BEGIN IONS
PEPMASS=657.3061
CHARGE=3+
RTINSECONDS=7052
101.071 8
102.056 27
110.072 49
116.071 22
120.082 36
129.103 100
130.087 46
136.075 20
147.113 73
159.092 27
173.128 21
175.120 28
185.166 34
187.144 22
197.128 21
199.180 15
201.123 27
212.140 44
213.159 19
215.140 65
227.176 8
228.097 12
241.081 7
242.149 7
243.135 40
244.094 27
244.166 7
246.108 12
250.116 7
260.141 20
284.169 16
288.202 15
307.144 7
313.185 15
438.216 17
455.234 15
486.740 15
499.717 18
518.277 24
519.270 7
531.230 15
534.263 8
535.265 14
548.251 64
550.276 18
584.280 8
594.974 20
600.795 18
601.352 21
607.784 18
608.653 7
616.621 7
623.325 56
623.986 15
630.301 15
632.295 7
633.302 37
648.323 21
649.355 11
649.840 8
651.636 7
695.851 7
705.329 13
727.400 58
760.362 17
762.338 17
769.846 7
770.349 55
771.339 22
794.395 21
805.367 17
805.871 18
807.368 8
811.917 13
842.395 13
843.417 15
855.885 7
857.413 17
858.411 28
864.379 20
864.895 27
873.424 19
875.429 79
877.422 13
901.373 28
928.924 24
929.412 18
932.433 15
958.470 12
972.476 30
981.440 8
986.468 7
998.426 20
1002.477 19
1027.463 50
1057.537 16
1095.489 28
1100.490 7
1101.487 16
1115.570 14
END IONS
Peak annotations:
  147.113 y1 +K
  284.169 y2 +H
  455.234 y4 +GN
  584.280 y5 +E
  770.349 y7 +GE
  901.373 y8 +M
  998.426 y9 +P
  499.717 y9²⁺
  1095.489 y10 +P
  548.251 y10²⁺
  864.379 y15²⁺
  928.924 y16²⁺ +E
  243.135 b2 +LE
  875.429 b7
  438.216 b7²⁺
  972.476 b8 +P
  486.740 b8²⁺
  535.265 b9²⁺ +P
  600.795 b10²⁺ +M
  129.103 y1-H2O
  130.087 y1-NH3
  855.885 y15-NH3²⁺
  857.413 b7-H2O
  858.411 b7-NH3
  215.140 a2
  651.636 prec-NH3³⁺
  102.056 imm(E)
  110.072 imm(H)
  120.082 imm(F)
Best candidate: LEDFRVDPPMGEEGNHK
How sure: 0.99
Chemical formula: C84H128N24O29S; Monoisotopic mass: 1968.9000 Da; Protein: La-related protein 1 (LARP1, Q6PKG0); Protein positions: 1021-1037; Neutral mass: 1968.896 Da

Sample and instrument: Sample species: Homo sapiens. Sample details: material: cells; extract: HLA class I bound peptides (immunoprecipitation); fraction: SCX fraction 2. Ions fragmented via HCD.